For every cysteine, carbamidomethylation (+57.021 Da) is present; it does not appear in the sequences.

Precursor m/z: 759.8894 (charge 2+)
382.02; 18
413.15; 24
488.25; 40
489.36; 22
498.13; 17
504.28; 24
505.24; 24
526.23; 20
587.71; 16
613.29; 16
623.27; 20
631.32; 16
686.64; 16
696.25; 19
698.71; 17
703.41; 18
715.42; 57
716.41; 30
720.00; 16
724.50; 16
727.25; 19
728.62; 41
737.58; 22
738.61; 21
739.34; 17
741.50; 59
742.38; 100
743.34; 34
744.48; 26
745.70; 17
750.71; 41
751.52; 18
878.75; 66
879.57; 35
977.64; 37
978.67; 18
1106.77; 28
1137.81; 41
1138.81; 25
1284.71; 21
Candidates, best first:
- M[Oxidation]SFCVYSILGVVK | 0.99
PTMs: oxidation on M1
Molecular formula: C69H111N15O19S2
Calculated monoisotopic mass: 1517.7622 Da
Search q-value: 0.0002
Species: Homo sapiens
Precursor neutral mass: 1517.764 Da
Interpreted peaks: 382.02 b_3, 613.29 a_5, 623.27 b_5-H2O, 686.64 y_12++, 715.42 y_7, 716.41 y_7 iso1, 750.71 p-H2O++, 878.75 y_8, 879.57 y_8 iso1, 977.64 y_9, 978.67 y_9 iso1, 1137.81 y_10, 1138.81 y_10 iso1, 1284.71 y_11

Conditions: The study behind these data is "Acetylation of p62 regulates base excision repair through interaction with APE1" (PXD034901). Taxon: Homo sapiens. Sample conditions: material: cells; genotype: Flag-p62 K264Q (acetylation-mimic) expression; treatment: pull-down bait Flag-p62-K264Q; extract: Flag-M2 affinity purification. Proteolysis: trypsin. Instrument and fragmentation method: LTQ Orbitrap Elite, CID. MS2 resolution: low (0.5 m/z tolerance).